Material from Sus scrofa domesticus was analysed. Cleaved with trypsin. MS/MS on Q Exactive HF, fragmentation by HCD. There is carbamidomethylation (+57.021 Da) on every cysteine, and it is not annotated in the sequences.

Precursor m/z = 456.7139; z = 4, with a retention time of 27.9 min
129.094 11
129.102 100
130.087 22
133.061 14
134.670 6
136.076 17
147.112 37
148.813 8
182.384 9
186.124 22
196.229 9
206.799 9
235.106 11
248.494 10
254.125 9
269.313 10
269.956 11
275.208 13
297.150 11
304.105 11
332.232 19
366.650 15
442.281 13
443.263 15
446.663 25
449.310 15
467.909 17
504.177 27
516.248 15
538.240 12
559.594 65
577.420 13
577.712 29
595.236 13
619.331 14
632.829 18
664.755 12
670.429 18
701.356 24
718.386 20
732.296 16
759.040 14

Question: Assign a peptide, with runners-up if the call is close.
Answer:
1. FDCHYCRDPLQGKK | 99%

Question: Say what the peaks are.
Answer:
147.112: y1
275.208: y2
332.232: y3
670.429: y6
632.829: y10²⁺
701.356: y11²⁺
467.909: y11³⁺
559.594: y13³⁺
577.712: b8²⁺
129.102: y1-H2O
130.087: y1-NH3
442.281: y4-H2O
443.263: y4-NH3
235.106: a2
136.076: Y immonium